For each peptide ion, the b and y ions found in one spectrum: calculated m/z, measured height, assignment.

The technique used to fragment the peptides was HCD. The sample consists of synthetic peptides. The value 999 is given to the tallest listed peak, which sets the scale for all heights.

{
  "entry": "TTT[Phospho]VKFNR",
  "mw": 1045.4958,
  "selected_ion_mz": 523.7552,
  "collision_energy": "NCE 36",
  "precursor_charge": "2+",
  "peak_list": [[175.119,120,"y1"],[203.103,140,"b2"],[282.666,90,"y4²⁺"],[289.162,80,"y2"],[332.200,70,"y5²⁺"],[384.117,30,"b3"],[436.230,619,"y3"],[564.325,999,"y4"],[663.394,819,"y5"]]
}

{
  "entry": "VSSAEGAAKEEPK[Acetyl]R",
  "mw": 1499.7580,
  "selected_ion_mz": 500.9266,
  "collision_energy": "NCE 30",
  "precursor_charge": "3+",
  "peak_list": [[175.119,20,"y1"],[187.108,110,"b2"],[350.685,10,"y5²⁺"],[414.732,20,"y6²⁺"],[442.277,100,"y3"],[450.251,30,"y7²⁺"],[485.769,30,"y8²⁺"],[514.280,180,"y9²⁺"],[571.320,60,"y4"],[578.801,160,"y10²⁺"],[614.320,150,"y11²⁺"],[657.836,739,"y12²⁺"],[700.362,170,"y5"],[701.352,999,"y13²⁺"],[828.457,70,"y6"],[899.495,70,"y7"],[970.532,10,"y8"],[1027.553,40,"y9"],[1156.596,10,"y10"]]
}

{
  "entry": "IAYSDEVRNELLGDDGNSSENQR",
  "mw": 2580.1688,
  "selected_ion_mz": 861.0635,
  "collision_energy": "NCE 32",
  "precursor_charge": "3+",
  "peak_list": [[175.119,290,"y1"],[185.128,999,"b2"],[303.178,250,"y2"],[348.192,110,"b3"],[417.220,390,"y3"],[435.224,30,"b4"],[524.757,20,"b9²⁺"],[546.263,180,"y4"],[550.251,20,"b5"],[589.278,180,"b10²⁺"],[633.295,430,"y5"],[645.820,30,"b11²⁺"],[679.293,30,"b6"],[720.327,500,"y6"],[834.370,170,"y7"],[891.391,909,"y8"],[934.463,40,"b8"],[951.949,70,"y17²⁺"],[1006.418,480,"y9"],[1018.464,30,"b19²⁺"],[1048.506,40,"b9"],[1073.983,40,"y19²⁺"],[1121.445,150,"y10"],[1177.548,370,"b10"],[1199.031,70,"y21²⁺"],[1234.550,30,"y22²⁺"],[1290.632,230,"b11"],[1403.717,60,"b12"]]
}

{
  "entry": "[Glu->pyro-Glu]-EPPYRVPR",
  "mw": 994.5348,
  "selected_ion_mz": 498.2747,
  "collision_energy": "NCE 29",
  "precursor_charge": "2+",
  "peak_list": [[175.119,529,"y1"],[209.092,789,"b2"],[272.172,999,"y2"],[306.145,260,"b3"],[313.158,70,"b5²⁺"],[371.240,549,"y3"],[394.232,190,"y6²⁺"],[625.309,450,"b5"],[724.378,659,"b6"],[821.430,250,"b7"]]
}

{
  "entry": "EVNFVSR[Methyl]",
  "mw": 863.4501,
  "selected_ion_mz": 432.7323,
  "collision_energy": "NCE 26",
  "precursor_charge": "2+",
  "peak_list": [[189.135,100,"y1"],[229.118,150,"b2"],[261.655,40,"y4²⁺"],[276.167,779,"y2"],[318.677,40,"y5²⁺"],[343.161,60,"b3"],[375.235,869,"y3"],[490.230,10,"b4"],[522.303,500,"y4"],[636.346,999,"y5"],[735.415,20,"y6"]]
}

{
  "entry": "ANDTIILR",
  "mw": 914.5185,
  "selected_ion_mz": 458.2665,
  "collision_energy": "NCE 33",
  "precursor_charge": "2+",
  "peak_list": [[175.119,380,"y1"],[186.087,290,"b2"],[288.203,260,"y2"],[301.114,100,"b3"],[401.287,699,"y3"],[402.162,50,"b4"],[514.371,759,"y4"],[615.419,609,"y5"],[730.446,999,"y6"],[844.489,130,"y7"]]
}

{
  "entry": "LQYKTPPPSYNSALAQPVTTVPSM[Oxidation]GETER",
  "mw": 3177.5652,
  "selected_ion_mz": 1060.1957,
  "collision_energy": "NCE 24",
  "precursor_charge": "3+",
  "peak_list": [[175.119,12,"y1"],[242.150,60,"b2"],[405.213,36,"b3"],[461.700,72,"y8²⁺"],[533.308,48,"b4"],[534.252,36,"y4"],[591.273,24,"y5"],[634.356,169,"b5"],[645.330,24,"b11²⁺"],[688.846,36,"b12²⁺"],[710.343,337,"y13²⁺"],[724.364,96,"b13²⁺"],[731.409,36,"b6"],[774.372,84,"y14²⁺"],[780.906,156,"b14²⁺"],[816.425,241,"b15²⁺"],[825.341,24,"y7"],[866.433,36,"y16²⁺"],[880.454,554,"b16²⁺"],[922.393,999,"y8"],[928.981,36,"b17²⁺"],[978.515,96,"b18²⁺"],[1012.546,12,"b9"],[1021.462,108,"y9"],[1029.039,24,"b19²⁺"],[1079.563,24,"b20²⁺"],[1122.510,132,"y10"],[1127.536,48,"y21²⁺"],[1129.097,132,"b21²⁺"],[1175.609,24,"b10"],[1223.557,180,"y11"],[1224.589,108,"y23²⁺"],[1273.116,108,"y24²⁺"],[1289.652,24,"b11"],[1322.626,36,"y12"],[1323.639,48,"y25²⁺"],[1419.678,831,"y13"],[1447.722,36,"b13"],[1547.737,84,"y14"],[1560.806,36,"b14"],[1618.774,60,"y15"],[1631.843,72,"b15"],[1759.901,108,"b16"]]
}

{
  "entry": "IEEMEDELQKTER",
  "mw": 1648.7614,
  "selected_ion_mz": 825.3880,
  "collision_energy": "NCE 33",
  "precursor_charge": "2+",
  "peak_list": [[175.119,310,"y1"],[243.134,999,"b2"],[304.162,120,"y2"],[372.177,729,"b3"],[387.727,10,"y6²⁺"],[405.209,380,"y3"],[452.248,60,"y7²⁺"],[503.217,70,"b4"],[509.762,70,"y8²⁺"],[533.304,350,"y4"],[574.283,100,"y9²⁺"],[632.260,40,"b5"],[639.803,310,"y10²⁺"],[661.363,410,"y5"],[704.325,380,"y11²⁺"],[747.287,70,"b6"],[768.846,280,"y12²⁺"],[774.447,370,"y6"],[876.329,40,"b7"],[903.489,430,"y7"],[989.413,20,"b8"],[1018.516,609,"y8"],[1147.559,569,"y9"],[1278.599,360,"y10"],[1346.614,20,"b11"],[1407.642,380,"y11"],[1475.657,10,"b12"],[1536.685,80,"y12"]]
}

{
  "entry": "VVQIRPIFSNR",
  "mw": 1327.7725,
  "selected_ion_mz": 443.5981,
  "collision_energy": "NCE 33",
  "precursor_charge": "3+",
  "peak_list": [[175.119,180,"y1"],[199.144,60,"b2"],[367.203,30,"y6²⁺"],[376.194,40,"y3"],[445.254,40,"y7²⁺"],[501.796,180,"y8²⁺"],[523.262,70,"y4"],[565.825,999,"y9²⁺"],[615.359,500,"y10²⁺"],[636.346,20,"y5"],[733.399,220,"y6"]]
}

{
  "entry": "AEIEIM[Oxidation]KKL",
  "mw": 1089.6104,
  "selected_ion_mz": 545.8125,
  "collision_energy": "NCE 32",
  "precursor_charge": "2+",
  "peak_list": [[132.102,50,"y1"],[201.087,999,"b2"],[260.197,120,"y2"],[314.171,190,"b3"],[324.709,20,"y5²⁺"],[388.292,140,"y3"],[389.231,190,"y6²⁺"],[443.214,140,"b4"],[445.773,589,"y7²⁺"],[480.265,40,"b8²⁺"],[510.294,120,"y8²⁺"],[535.327,210,"y4"],[556.298,40,"b5"],[648.411,360,"y5"],[703.333,20,"b6"],[777.454,639,"y6"],[890.538,490,"y7"],[1019.581,20,"y8"]]
}

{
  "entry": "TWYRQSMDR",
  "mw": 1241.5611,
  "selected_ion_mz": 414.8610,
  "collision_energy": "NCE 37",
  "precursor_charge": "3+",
  "peak_list": [[175.119,999,"y1"],[288.134,50,"b2"],[290.146,80,"y2"],[304.153,30,"b4²⁺"],[396.693,70,"y6²⁺"],[421.186,60,"y3"],[478.224,599,"y7²⁺"],[508.218,160,"y4"],[571.264,160,"y8²⁺"],[636.277,230,"y5"]]
}